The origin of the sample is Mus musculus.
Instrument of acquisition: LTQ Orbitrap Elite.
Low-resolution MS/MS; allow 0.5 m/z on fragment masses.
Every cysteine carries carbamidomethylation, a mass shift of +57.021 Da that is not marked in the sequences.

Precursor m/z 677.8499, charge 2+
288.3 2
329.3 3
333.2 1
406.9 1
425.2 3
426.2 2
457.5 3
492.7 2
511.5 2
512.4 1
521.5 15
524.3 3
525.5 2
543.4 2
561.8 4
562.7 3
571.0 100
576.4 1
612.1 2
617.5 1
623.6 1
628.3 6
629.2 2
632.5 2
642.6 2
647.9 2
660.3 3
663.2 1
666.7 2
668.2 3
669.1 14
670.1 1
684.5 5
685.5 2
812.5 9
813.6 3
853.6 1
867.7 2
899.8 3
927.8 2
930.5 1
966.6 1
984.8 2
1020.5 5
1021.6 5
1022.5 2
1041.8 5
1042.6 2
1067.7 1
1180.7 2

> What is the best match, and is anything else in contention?
VDVGGDKCVHLR - 0.99

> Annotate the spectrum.
y9^2 (521.5) | y4 (524.3) | y10^2 (571.0) | precursor-H2O^2 (669.1) | y5 (684.5) | y5 M+1 (685.5) | y6 (812.5) | y8 (984.8) | y9 (1041.8) | y9 M+1 (1042.6) | b11 (1180.7)

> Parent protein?
Cystatin-B (Cstb, Q62426), residues 57 to 68.

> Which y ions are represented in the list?
y4, y5, y6, y8, y9 and y10.

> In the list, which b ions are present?
b11.